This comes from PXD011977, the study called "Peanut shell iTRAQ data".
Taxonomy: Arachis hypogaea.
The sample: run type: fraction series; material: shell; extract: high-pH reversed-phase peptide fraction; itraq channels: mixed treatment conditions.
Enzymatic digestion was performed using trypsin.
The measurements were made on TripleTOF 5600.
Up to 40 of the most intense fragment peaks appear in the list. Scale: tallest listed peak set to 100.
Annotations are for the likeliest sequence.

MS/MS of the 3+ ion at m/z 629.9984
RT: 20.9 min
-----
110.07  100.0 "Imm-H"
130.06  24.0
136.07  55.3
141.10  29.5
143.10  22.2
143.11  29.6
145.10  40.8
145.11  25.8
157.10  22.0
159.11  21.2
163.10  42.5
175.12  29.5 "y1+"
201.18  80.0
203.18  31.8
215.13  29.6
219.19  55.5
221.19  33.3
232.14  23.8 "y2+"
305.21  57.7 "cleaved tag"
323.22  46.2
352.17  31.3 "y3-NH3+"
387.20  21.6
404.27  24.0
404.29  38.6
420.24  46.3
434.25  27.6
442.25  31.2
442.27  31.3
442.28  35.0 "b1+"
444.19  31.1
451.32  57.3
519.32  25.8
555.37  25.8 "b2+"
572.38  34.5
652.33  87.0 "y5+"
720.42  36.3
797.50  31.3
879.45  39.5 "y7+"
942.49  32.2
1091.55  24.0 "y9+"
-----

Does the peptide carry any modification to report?
Yes. Modification entry: an iTRAQ 8-plex tag on the N-terminus.

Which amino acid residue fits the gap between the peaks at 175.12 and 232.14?
The gap is 57.02, which matches glycine (G), residue mass 57.02.

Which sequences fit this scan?
[iTRAQ8plex]-HLLEPDNLPWHGR
Probability correct: 0.99